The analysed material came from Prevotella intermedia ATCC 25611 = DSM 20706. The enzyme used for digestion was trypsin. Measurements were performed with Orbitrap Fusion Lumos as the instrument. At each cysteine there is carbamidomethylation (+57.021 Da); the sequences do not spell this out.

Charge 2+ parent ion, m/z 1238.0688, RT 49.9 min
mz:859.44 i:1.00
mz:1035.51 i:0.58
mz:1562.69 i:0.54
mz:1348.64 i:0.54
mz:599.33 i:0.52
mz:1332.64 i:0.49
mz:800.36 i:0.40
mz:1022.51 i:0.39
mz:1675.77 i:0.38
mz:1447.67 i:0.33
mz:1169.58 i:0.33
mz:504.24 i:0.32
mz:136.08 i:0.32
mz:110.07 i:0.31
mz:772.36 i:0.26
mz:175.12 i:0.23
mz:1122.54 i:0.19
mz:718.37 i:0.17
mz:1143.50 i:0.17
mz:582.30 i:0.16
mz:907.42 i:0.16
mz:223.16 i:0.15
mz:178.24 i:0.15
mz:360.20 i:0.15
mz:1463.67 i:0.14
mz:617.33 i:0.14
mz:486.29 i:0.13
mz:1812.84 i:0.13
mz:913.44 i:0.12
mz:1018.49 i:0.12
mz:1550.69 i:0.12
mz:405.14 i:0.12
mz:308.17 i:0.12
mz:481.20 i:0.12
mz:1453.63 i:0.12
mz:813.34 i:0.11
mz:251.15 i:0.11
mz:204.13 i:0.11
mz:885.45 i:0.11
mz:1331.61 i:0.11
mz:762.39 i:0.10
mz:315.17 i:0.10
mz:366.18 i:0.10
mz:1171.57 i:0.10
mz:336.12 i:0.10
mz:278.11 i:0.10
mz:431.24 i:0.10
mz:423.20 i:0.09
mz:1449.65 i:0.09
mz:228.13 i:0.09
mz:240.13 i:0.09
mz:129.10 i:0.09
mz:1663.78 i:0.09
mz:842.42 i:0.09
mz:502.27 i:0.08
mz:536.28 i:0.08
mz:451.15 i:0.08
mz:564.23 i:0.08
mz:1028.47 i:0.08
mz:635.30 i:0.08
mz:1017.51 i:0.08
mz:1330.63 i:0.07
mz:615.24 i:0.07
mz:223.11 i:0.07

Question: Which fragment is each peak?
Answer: 110.07 -> imm H, 136.08 -> imm Y, 175.12 -> y1, 223.16 -> internal-LH-CO, 240.13 -> internal-PAA, 251.15 -> internal-LH, 308.17 -> internal-GLH, 360.20 -> y3, 366.18 -> internal-HID, 423.20 -> internal-DGLH, 431.24 -> y4, 481.20 -> internal-HIDD, 502.27 -> y5, 582.30 -> y6-NH3, 599.33 -> y6, 762.39 -> y7, 772.36 -> a7, 800.36 -> b7, 842.42 -> y8-NH3, 859.44 -> y8, 885.45 -> a8, 913.44 -> b8, 1022.51 -> y9, 1028.47 -> b9, 1143.50 -> b10, 1169.58 -> y10, 1332.64 -> y11, 1447.67 -> y12, 1453.63 -> b12, 1562.69 -> y13, 1675.77 -> y14, 1812.84 -> y15

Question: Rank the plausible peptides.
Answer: YDVDGLHIDDYFYPYPAAGQR - very high, 99%
Apparently also in the isolation window: NGYSLNYLSDPESPGYTLGNEGK, charge 2, m/z 1238.06; its peaks: 204.13 -> y2, 504.24 -> y5, 617.33 -> y6, 718.37 -> y7, 1035.51 -> y10, 1122.54 -> y11, 1348.64 -> y13, 1463.67 -> y14, 1550.69 -> y15, 1663.78 -> y16